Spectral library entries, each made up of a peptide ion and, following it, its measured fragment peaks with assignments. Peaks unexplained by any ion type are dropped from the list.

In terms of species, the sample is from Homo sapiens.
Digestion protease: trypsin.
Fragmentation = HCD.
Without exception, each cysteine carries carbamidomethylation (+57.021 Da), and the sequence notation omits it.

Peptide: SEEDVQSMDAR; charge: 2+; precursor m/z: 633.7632
[
101.071:3.50 Imm-Q
102.055:20.30 Imm-E
175.118:16.33 y1
187.107:5.70 int DV-CO
189.086:78.76 a2
199.070:9.66 b2-H2O
215.102:3.67 int DV
217.081:96.00 b2
227.065:6.58 int ED-H2O
231.097:3.68 int EE-CO
241.080:7.53 int EE-H2O
245.075:18.66 int ED
246.155:56.40 y2
259.092:3.77 int EE
326.133:4.05 int EDV-H2O
328.111:6.38 b3-H2O
344.144:5.82 int EDV
346.122:19.54 b3
361.181:13.76 y3
443.138:9.69 b4-H2O
461.149:41.58 b4
492.221:14.42 y4
532.223:9.94 a5
542.206:5.17 b5-H2O
560.215:8.48 b5
579.252:75.34 y5
689.297:13.92 y6-H2O
690.290:33.30 y6-NH3
707.310:100.00 y6
806.378:40.43 y7
904.370:4.03 y8-NH3
921.404:52.00 y8
1032.440:9.82 y9-H2O
1033.447:9.95 y9-H2O isotope
1050.447:57.13 y9
]
Confidence: 99%

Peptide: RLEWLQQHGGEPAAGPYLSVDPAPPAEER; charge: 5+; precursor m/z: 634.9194
[
110.072:1.58 Imm-H
127.087:1.51 b2-NH3 2+
136.076:2.84 Imm-Y
141.102:6.95 int PA-CO
155.081:2.40 int GP
159.113:5.98 int SV-CO
169.097:6.92 int PA
175.119:7.32 y1
185.092:2.47 int DP-CO
187.108:4.95 int SV
201.123:2.17 int LS
213.087:4.22 int DP
215.103:1.47 int VD
226.119:1.39 int AGP
233.128:11.52 int PY-CO
261.124:4.14 int PY
266.113:3.17 int GEP-H2O
266.150:1.33 int PAP
284.124:5.57 int GEP
297.155:1.55 int PAAG
298.138:1.68 int EPA
301.151:20.18 y5 2+
302.132:4.61 int SVD
304.162:16.71 y2
318.145:2.63 int GPY
349.677:100.00 y6 2+
374.209:2.09 int PYL
395.192:4.02 int PPAE
399.234:2.72 b3
415.218:3.14 int LSVD
427.183:1.37 int PAEE
429.213:1.64 int LEW
433.202:2.96 y3
433.723:2.28 y8 2+
461.239:1.77 int PYLS
504.242:11.75 y4
524.231:2.35 int PPAEE
544.277:1.84 b15 3+
546.291:1.99 b8 2+
557.275:1.36 int EWLQ
574.805:1.98 b9 2+
584.269:1.90 y5-NH3
585.319:2.14 b4
601.294:62.84 y5
659.326:2.56 b11-NH3 2+
667.834:31.27 b11 2+
675.335:7.92 int PYLSVD
680.339:3.22 y6-H2O
698.346:61.96 y6
716.358:5.67 b12 2+
742.874:4.55 b13-H2O 2+
751.879:22.74 b13 2+
769.382:2.41 y7
778.387:1.66 b14-H2O 2+
778.892:2.19 b14-H2O 2+ isotope
787.398:12.73 b14 2+
787.899:13.51 b14 2+ isotope
806.899:1.77 b15-H2O 2+
807.401:2.99 b15-NH3 2+
815.908:40.09 b15 2+
826.456:4.14 b6
866.436:9.82 y8
937.459:1.44 b17-NH3 2+
945.967:12.82 b17 2+
954.509:5.10 b7
981.460:1.84 y9
1002.508:1.90 b18 2+
1003.013:3.04 b18 2+ isotope
1037.017:4.53 b19-H2O 2+
1091.571:3.84 b8
1153.066:1.77 b21 2+
1334.661:4.82 b11
]
Confidence: 99%